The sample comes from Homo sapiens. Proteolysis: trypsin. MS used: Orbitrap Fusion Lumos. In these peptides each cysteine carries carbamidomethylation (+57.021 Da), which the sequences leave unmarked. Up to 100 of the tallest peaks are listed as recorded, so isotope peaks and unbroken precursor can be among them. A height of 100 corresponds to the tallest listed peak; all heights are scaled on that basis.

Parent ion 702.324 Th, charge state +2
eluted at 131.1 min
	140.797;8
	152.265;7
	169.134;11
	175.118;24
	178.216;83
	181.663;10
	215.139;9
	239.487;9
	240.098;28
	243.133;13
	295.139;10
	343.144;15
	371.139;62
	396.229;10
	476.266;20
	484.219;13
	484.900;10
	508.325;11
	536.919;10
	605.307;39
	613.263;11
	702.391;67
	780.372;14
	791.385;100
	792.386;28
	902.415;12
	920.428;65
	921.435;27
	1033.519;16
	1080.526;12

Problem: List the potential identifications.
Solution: (pyro)-QQMLEWEMAVR
Assignment confidence: firm, 99%

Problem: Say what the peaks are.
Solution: 175.12 = y1+, 215.14 = internal-LE-CO, 240.10 = b2+, 243.13 = internal-LE, 343.14 = a3+, 371.14 = b3+, 476.27 = y4+, 484.22 = b4+, 605.31 = y5+, 613.26 = b5+, 791.39 = y6+, 792.39 = y6+ M+1, 902.42 = y7-H2O+, 920.43 = y7+, 921.44 = y7+ M+1, 1033.52 = y8+

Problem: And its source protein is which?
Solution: Spectrin beta chain, non-erythrocytic 2 (SPTBN2, O15020), residues 1425 to 1435.